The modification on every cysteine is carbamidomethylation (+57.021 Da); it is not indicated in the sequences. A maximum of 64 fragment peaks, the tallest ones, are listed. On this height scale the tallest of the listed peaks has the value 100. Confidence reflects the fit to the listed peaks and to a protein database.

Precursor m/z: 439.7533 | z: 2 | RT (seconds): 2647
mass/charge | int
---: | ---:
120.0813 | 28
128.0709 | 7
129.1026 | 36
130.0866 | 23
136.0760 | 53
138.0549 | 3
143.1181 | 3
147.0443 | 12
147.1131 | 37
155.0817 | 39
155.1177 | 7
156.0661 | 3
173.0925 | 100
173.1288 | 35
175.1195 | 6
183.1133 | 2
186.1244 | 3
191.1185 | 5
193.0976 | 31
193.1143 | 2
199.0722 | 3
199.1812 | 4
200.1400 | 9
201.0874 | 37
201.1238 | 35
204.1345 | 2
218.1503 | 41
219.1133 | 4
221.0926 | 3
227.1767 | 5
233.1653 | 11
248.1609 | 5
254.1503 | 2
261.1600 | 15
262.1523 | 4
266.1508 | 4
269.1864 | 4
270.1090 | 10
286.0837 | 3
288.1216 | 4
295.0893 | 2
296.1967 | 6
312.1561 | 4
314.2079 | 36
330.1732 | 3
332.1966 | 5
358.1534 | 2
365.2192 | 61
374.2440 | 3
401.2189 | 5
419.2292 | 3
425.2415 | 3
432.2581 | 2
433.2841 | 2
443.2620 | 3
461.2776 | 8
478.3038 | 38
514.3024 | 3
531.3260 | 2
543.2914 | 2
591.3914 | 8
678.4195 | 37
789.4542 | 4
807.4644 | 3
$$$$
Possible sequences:
- AESIIFAK - confident
Formula: C41H67N9O12 | Calculated monoisotopic mass: 877.4909 Da | Error: +1.3 ppm | Intensity explained: 69% | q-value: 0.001 | Order not fixed by the main ion series: none
Annotation:
  120.0813 immonium F
  129.1026 y1-H2O
  130.0866 y1-NH3
  147.1131 y1
  173.0925 a2
  191.1185 internal FA-CO
  199.1812 internal II-CO
  200.1400 y2-H2O
  201.0874 b2
  201.1238 y2-NH3
  218.1503 y2
  219.1133 internal FA
  227.1767 internal II
  233.1653 internal IF-CO
  261.1600 internal IF
  270.1090 b3-H2O
  288.1216 b3
  296.1967 y5++
  314.2079 internal SII
  332.1966 internal IFA
  365.2192 y3
  374.2440 internal IIF
  461.2776 y4-NH3
  478.3038 y4
  591.3914 y5
  678.4195 y6
  789.4542 y7-H2O
  807.4644 y7

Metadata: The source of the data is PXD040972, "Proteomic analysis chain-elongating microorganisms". Enzyme used for proteolysis: trypsin. Instrument: Q Exactive; fragmentation: HCD.